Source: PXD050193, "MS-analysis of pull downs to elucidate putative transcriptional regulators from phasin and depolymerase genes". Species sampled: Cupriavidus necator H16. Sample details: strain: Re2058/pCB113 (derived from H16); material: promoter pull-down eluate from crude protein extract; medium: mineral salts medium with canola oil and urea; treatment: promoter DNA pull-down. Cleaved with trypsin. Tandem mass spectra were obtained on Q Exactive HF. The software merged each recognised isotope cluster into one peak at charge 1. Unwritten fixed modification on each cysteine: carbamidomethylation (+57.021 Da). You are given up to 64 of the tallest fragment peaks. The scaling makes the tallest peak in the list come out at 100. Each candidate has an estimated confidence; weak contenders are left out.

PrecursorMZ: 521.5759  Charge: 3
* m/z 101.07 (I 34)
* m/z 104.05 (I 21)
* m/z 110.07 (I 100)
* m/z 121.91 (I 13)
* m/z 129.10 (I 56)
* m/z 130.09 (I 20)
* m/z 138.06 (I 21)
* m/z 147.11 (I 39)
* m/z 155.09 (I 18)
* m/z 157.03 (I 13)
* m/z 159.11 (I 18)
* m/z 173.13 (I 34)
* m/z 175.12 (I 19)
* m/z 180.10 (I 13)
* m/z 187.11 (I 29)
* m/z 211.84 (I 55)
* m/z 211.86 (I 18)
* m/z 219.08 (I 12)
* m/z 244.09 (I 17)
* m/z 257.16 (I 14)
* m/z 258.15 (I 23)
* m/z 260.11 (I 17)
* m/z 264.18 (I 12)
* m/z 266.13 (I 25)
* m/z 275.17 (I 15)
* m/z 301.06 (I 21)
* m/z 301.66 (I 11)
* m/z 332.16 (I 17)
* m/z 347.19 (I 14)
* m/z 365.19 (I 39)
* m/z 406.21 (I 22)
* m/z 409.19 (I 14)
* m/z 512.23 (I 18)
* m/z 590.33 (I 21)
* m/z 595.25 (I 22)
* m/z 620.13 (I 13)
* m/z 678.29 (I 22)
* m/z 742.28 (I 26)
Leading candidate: HQVM(+15.99)QDAM(+15.99)AIMQK - 99%
Molecular formula: C63H107N19O21S3; Mass error: +0.5 ppm; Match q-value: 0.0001; Source protein: Uncharacterized protein (H16_A1984, Q0KA86); Protein's organism: Cupriavidus necator
Annotation: 101.07 imm Q, 104.05 imm M, 110.07 imm H, 129.10 y1-H2O, 130.09 y1-NH3, 147.11 y1, 257.16 y2-H2O, 258.15 y2-NH3, 266.13 b2, 275.17 y2, 332.16 internal M(+15.99)AI, 347.19 b3-H2O, 365.19 b3, 406.21 y3, 512.23 b4, 590.33 y5